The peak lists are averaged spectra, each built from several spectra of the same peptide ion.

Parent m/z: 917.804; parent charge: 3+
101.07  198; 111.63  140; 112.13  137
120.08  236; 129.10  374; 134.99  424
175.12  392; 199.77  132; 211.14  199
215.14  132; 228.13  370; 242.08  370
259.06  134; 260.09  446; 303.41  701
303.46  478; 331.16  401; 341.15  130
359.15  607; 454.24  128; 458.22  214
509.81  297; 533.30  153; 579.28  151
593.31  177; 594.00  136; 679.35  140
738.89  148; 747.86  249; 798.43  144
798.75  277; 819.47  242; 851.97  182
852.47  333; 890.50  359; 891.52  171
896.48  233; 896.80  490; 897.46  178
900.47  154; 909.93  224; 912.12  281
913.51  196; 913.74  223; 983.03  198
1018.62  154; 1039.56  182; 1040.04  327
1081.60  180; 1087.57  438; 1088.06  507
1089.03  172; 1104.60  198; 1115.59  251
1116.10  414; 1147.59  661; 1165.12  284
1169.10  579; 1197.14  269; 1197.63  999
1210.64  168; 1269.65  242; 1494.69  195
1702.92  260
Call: DSGVVSELFDERNDAVKALLSM[+15.9949]AIR
Probability correct: 90%
PTMs: oxidation on M22; Matched intensity: 45%; Organism: Escherichia coli
Fragment annotation:
175.12,y1 +R
593.31,y5
819.47,y7 +LL
890.50,y8 +A
1018.62,y9 +K
509.81,y9 2+
1702.92,y15
851.97,y15 2+
983.03,y17 2+ +FD
1039.56,y18 2+ +L
1147.59,y20 2+ +SE
1197.14,y21 2+ +V
260.09,b3 +DSG
359.15,b4 +V
458.22,b5 +V
900.47,y16-H2O 2+
1115.59,y20-CH4SO 2+
1165.12,y21-CH4SO 2+
242.08,b3-H2O
341.15,b4-H2O
331.16,a4
896.48,precursor-CH4SO 3+
912.12,precursor-NH3 3+
120.08,Imm-F
852.47,y15 2+ isotope
896.80,precursor-CH4SO 3+ isotope
1116.10,y20-CH4SO 2+ isotope

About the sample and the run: The sample was sourced from Escherichia coli. Fragmented by HCD.